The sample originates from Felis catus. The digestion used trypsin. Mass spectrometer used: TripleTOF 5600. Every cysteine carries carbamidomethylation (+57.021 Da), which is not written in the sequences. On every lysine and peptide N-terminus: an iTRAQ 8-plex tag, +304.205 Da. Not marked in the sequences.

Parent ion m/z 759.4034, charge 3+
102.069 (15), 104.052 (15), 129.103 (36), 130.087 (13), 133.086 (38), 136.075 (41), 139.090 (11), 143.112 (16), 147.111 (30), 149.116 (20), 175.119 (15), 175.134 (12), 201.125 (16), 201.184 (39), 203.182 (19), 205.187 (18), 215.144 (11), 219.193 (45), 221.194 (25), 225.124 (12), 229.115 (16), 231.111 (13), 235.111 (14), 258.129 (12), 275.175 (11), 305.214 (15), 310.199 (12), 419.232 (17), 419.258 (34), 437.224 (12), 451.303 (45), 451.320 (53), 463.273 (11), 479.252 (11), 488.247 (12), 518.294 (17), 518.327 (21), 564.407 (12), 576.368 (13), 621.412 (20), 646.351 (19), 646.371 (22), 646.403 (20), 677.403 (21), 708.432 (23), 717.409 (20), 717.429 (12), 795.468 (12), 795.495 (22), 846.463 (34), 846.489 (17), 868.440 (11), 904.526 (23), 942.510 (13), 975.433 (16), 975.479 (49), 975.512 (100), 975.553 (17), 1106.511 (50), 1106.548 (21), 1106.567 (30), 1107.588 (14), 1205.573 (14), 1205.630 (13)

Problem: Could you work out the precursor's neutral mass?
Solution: 2275.188 Da [(m/z − 1.00728) × 3].

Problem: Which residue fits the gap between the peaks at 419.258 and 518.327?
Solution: A gap of 99.069 fits valine (V), residue mass 99.068.

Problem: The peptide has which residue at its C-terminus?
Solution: Lysine, symbol K.

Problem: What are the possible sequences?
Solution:
#1 NVQAEEMVEFSSGLK: very high, 99%

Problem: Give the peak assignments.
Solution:
975.512: b6
451.320: y1
846.463: b5
419.258: b1
795.495: y5
518.327: b2
1106.548: b7
104.052: imm M
305.214: intact tag
1205.630: b8
564.407: y2
717.429: b4
463.273: y6-NH3²⁺

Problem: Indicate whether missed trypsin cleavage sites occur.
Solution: Missed sites: 0.

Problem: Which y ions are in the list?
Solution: y1, y2 and y5.